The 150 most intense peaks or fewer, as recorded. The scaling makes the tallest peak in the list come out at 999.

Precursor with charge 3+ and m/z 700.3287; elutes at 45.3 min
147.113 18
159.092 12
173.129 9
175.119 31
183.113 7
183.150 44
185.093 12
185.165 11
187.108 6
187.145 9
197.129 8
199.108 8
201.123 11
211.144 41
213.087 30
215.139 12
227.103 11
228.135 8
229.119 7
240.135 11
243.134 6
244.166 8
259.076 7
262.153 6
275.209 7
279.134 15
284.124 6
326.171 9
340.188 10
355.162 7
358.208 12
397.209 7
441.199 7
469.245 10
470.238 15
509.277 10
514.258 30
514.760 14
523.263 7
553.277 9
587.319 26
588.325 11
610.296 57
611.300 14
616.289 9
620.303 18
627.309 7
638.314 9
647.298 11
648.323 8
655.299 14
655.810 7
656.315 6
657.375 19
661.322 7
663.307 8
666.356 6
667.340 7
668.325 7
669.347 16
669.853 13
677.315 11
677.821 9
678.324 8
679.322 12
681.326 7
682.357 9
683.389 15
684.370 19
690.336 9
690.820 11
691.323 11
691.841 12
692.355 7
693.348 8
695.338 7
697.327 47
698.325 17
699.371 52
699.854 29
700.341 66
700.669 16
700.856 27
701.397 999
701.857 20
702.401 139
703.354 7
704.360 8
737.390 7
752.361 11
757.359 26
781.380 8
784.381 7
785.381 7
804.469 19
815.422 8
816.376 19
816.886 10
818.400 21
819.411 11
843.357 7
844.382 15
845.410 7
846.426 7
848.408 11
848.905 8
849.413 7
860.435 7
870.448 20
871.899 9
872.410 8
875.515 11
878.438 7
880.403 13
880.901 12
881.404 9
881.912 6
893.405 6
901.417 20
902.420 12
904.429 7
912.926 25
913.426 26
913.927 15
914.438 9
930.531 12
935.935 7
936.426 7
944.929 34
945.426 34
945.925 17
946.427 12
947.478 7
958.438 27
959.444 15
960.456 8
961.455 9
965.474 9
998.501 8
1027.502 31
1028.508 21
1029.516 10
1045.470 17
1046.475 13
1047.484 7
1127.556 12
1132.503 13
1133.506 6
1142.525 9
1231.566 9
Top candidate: (+26)-LAEQAERYDEMVESM(ox)KK
Confidence in the match: fair, 80%
Fragment assignments: y(1) = 147.113, a(2) = 183.150, b(2) = 211.144, y(2) = 275.209, b(3) = 340.188, y(4) = 509.277, b(10)++ = 616.289, y(5)-H2O = 620.303, y(5) = 638.314, b(6) = 668.325, y(6) = 737.390, y(13)-CH4SO++ = 784.381, y(13)++ = 816.376, y(14)-CH4SO++ = 848.408, y(14)-CH4SO++ iso1 = 848.905, y(14)-CH4SO++ iso2 = 849.413, y(14)-NH3++ = 871.899, y(14)++ = 880.403, y(14)++ iso1 = 880.901, y(14)++ iso2 = 881.404, y(14)++ iso3 = 881.912, y(15)-CH4SO++ = 912.926, y(15)-CH4SO++ iso1 = 913.426, y(15)-CH4SO++ iso2 = 913.927, y(15)++ = 944.929, y(15)++ iso1 = 945.426, y(15)++ iso2 = 945.925, y(15)++ iso3 = 946.427, b(10) = 1231.566

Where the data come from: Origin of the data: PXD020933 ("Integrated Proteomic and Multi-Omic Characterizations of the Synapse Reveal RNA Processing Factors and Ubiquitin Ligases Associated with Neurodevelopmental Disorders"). The study covers Homo sapiens and Mus musculus. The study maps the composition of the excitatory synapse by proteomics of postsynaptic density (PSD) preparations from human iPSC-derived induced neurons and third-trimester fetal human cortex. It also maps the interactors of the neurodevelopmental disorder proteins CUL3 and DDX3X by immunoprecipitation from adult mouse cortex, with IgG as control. Conditions of this sample: strain: hiPSC-derived induced neurons; material: induced neurons; time: 3 weeks; extract: postsynaptic density fraction. The peptides result from digestion with trypsin. These are HCD spectra acquired on Q Exactive.